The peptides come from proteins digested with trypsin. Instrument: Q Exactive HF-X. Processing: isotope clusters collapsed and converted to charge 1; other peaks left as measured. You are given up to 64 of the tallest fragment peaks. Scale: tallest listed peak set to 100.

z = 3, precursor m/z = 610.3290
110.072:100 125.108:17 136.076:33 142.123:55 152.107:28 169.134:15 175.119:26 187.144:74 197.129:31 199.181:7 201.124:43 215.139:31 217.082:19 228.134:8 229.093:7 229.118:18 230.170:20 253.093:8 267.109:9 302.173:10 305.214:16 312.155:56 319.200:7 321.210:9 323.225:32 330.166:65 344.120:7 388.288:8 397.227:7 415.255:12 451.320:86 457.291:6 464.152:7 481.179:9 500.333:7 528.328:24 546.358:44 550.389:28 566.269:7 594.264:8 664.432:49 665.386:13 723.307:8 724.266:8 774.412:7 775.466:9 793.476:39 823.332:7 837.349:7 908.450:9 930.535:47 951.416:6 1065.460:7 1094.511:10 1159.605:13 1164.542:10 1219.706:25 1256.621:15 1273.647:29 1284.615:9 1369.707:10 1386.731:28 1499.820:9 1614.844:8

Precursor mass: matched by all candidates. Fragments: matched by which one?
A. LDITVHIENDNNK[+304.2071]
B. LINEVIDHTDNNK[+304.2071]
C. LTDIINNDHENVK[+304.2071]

Answer: C
Matches among the b and y ions: 3 for A, 1 for B and 12 for C.

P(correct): 99%
Labelled peaks: 110.072: imm(H), 451.320: y1, 187.144: a2, 330.166: b3, 312.155: b3-H2O, 664.432: y3, 930.535: y5, 201.124: internal-DI-CO, 793.476: y4, 197.129: b2-H2O, 215.139: b2, 1273.647: y8, 550.389: y2, 1386.731: y9, 217.082: internal-TD, 229.118: internal-DI, 305.214: tag ion, 1256.621: y8-NH3, 1159.605: y7, 302.173: a3, 1369.707: y9-NH3, 775.466: y4-H2O, 481.179: internal-NNDH, 267.109: internal-HE, 1499.820: y10, 253.093: internal-DH, 1614.844: y11, 228.134: internal-IN, 344.120: internal-NND, 229.093: internal-NN